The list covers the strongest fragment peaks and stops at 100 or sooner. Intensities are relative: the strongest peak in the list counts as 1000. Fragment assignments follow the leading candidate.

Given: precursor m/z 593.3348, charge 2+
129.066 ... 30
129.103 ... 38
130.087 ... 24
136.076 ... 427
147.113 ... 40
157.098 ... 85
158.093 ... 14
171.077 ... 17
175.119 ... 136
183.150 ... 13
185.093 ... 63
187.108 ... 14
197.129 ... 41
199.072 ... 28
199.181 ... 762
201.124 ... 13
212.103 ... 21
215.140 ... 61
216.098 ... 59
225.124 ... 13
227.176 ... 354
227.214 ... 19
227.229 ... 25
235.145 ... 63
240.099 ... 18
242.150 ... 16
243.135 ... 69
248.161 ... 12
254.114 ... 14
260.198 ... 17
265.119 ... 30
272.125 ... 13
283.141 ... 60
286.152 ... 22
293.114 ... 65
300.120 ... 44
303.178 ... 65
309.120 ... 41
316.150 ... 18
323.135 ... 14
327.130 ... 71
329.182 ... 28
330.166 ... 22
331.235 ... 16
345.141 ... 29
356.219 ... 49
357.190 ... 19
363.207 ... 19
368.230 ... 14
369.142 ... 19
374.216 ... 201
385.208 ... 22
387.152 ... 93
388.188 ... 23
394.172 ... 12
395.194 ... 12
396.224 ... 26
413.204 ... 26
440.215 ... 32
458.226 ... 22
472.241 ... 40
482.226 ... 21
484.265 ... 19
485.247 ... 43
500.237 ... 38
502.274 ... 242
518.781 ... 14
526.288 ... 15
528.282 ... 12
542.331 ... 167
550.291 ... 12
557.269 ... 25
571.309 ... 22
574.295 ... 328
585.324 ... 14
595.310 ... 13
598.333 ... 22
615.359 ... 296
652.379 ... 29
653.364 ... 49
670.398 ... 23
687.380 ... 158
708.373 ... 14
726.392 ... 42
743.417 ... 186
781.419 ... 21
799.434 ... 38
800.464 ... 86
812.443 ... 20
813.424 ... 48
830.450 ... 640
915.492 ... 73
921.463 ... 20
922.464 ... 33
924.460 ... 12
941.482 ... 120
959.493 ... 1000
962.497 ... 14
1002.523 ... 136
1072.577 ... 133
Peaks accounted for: 175.119: y1, 303.178: y2, 374.216: y3, 502.274: y4, 615.359: y5, 743.417: y6, 830.450: y7, 959.493: y8, 1072.577: y9, 227.176: b2, 356.219: b3, 571.309: b5, 158.093: y1-NH3, 286.152: y2-NH3, 357.190: y3-NH3, 484.265: y4-H2O, 485.247: y4-NH3, 598.333: y5-NH3, 726.392: y6-NH3, 813.424: y7-NH3, 941.482: y8-H2O, 528.282: y9-NH3²⁺, 199.181: a2, 215.140: LE-CO internal, 216.098: SQ internal, 225.124: LE-H2O internal, 242.150: QL internal, 243.135: LE internal, 327.130: ESQ-H2O internal, 329.182: SQL internal, 330.166: LES internal, 345.141: ESQ internal, 458.226: LESQ internal
Best hit: LLESQLQAQR
Assignment confidence: very strong
Competing matches: none close
Modified residues: none | Elemental formula: C50H88N16O17 | Bonds covered: 9 of 9 | Protein: Unconventional myosin-Va (myo5aa, A0AB32TCA0) | Observed mass: 1184.655 Da | Residues the ladder does not order: none

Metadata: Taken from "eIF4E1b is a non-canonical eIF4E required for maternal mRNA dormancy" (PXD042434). The sample comes from Danio rerio. Digestion enzyme: trypsin. The experiment used HCD for fragmentation.